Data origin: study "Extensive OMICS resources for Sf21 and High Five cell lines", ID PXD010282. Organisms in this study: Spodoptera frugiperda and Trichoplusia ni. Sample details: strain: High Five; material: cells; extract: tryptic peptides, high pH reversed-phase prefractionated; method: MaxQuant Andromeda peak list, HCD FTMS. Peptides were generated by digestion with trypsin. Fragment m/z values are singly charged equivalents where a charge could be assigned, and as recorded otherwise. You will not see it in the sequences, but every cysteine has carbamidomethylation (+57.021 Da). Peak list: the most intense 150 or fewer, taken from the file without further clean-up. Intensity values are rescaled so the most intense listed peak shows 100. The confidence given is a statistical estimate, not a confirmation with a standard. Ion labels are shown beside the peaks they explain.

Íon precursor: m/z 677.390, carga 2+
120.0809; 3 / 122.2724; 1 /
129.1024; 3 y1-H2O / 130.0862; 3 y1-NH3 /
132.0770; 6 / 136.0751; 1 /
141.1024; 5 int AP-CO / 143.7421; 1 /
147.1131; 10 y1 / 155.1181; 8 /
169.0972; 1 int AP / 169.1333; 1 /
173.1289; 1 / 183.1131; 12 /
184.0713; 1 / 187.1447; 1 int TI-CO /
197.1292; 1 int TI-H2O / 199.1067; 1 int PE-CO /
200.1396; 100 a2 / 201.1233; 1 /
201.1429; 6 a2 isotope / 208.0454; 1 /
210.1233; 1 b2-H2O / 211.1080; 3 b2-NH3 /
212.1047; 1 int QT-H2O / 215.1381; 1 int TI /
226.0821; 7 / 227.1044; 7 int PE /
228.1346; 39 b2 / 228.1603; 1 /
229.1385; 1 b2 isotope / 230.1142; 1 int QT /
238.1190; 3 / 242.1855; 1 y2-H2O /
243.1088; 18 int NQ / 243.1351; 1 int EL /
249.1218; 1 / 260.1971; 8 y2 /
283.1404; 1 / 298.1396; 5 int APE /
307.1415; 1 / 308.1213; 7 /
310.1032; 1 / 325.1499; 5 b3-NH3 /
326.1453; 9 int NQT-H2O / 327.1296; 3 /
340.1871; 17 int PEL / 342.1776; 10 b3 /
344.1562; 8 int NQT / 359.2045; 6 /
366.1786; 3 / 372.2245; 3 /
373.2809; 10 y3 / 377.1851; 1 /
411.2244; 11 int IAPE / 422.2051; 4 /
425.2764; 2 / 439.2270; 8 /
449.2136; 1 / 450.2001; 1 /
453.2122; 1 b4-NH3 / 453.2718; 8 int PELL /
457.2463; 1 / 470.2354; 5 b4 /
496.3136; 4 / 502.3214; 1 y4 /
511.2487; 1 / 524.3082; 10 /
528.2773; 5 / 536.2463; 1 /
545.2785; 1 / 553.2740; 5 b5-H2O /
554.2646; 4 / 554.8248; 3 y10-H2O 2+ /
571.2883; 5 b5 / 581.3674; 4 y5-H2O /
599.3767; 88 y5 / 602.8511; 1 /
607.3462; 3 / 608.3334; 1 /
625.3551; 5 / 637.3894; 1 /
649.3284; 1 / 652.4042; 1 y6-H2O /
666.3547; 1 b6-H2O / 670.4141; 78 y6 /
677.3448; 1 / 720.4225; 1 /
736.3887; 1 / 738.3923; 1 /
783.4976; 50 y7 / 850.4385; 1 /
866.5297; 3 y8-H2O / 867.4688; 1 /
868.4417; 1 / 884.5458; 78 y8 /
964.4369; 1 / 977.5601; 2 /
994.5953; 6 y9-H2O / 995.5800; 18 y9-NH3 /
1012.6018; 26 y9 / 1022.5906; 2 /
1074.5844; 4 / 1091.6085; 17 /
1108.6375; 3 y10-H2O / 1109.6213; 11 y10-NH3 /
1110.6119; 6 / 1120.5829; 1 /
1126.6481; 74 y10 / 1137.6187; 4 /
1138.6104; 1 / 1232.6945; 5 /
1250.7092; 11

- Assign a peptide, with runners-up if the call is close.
  NINQTIAPELLK (0.99)